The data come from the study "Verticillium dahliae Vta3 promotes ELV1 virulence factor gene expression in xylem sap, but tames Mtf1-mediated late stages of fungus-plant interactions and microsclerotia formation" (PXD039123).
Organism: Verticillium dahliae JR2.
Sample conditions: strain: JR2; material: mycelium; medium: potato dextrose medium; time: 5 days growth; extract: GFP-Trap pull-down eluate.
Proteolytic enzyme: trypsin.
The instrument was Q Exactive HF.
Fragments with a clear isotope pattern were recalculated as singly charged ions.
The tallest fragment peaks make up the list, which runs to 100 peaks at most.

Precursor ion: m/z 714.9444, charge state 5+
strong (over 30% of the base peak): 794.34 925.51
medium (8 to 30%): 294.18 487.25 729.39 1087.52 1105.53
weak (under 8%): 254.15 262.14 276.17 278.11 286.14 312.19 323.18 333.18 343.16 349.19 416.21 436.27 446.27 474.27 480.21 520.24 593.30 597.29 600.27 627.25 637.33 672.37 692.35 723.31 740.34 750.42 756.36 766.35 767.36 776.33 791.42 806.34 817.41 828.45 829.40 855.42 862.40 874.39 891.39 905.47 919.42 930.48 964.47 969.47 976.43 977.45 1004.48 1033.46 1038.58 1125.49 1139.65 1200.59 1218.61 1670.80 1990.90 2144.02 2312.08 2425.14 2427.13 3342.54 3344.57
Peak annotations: 262.14 = y2, 333.18 = y3, 343.16 = b3, 416.21 = y4-CH4SO, 480.21 = y4, 593.30 = y5, 597.29 = y10++, 756.36 = y6, 791.42 = b14++, 855.42 = y7, 862.40 = b7, 874.39 = y14++, 919.42 = b8, 969.47 = y8, 1033.46 = b9, 2312.08 = y19, 2425.14 = y20
Possible sequences:
- (cam)-GIDFKEDGNILGHKLEYNYNSHNVYIM(ox)ADK: 35%
Precursor neutral mass: 3569.686 Da